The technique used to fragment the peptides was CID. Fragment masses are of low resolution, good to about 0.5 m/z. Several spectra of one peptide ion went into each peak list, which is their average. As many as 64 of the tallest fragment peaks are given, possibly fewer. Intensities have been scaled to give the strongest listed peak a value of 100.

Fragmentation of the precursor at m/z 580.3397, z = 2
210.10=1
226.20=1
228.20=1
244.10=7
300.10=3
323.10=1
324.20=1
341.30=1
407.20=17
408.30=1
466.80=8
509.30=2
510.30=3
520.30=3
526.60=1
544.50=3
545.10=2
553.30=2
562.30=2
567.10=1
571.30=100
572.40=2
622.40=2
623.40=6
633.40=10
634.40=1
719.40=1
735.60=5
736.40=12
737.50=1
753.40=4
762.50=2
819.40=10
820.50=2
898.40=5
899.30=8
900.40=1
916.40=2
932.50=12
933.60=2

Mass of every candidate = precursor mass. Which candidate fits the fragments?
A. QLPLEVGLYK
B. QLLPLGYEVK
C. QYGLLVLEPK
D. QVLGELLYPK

Answer: D
Matched b and y ions: 1 for A, 1 for B, 2 for C and 12 for D.

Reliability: 99%
Annotated peaks: 244.10 y2; 324.20 b3-NH3; 407.20 y3; 408.30 y3 isotope; 466.80 y8^2+; 510.30 b5-NH3; 520.30 y4; 571.30 precursor-H2O^2+; 622.40 b6-H2O; 623.40 b6-NH3; 633.40 y5; 634.40 y5 isotope; 736.40 b7-NH3; 737.50 b7-NH3 isotope; 753.40 b7; 762.50 y6; 819.40 y7; 820.50 y7 isotope; 898.40 b8-H2O; 899.30 b8-NH3; 900.40 b8-NH3 isotope; 916.40 b8; 932.50 y8; 933.60 y8 isotope